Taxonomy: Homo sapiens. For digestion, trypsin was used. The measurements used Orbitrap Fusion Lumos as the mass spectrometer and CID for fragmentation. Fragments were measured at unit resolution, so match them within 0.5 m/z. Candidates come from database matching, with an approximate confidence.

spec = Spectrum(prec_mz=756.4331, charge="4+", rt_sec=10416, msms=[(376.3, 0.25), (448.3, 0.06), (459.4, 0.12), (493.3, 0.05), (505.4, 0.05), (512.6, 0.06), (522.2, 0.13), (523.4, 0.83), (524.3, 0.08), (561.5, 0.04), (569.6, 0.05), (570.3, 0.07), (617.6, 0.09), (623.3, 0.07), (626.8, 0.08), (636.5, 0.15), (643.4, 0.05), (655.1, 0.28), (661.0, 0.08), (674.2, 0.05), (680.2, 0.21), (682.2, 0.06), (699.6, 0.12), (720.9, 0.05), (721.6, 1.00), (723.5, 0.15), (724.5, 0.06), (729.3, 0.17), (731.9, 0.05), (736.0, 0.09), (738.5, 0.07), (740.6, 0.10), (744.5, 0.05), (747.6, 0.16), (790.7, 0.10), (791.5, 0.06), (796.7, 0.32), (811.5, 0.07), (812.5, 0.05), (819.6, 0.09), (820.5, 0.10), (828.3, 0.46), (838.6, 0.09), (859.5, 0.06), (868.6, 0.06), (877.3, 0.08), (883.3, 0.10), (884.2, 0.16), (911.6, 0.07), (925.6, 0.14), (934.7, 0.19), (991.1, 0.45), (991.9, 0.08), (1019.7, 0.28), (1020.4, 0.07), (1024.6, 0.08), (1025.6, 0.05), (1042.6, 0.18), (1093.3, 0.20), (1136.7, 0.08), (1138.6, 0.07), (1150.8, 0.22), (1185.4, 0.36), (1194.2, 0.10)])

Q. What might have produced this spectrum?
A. [+229.1629]-EQIVTIGNK[+229.1629]PVETIGFDSIM[+15.9949]K[+229.1629]
Confidence: 0.99

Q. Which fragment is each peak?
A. [(376.3, "y1"), (459.4, "a2"), (493.3, "y6²⁺"), (505.4, "y2-H2O"), (523.4, "y2"), (524.3, "y2 M+1"), (636.5, "y3"), (699.6, "b4"), (721.6, "b9²⁺"), (723.5, "y4"), (724.5, "y4 M+1"), (819.6, "b11²⁺"), (820.5, "y5-H2O"), (838.6, "y5"), (884.2, "b12²⁺"), (925.6, "b13-H2O²⁺"), (934.7, "b13²⁺"), (991.1, "b14²⁺"), (1019.7, "b15²⁺"), (1024.6, "y7-H2O"), (1042.6, "y7"), (1093.3, "b16²⁺"), (1138.6, "y8-NH3"), (1150.8, "b17²⁺"), (1185.4, "b18-H2O²⁺"), (1194.2, "b18²⁺")]

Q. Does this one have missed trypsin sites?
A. Missed cleavages: none.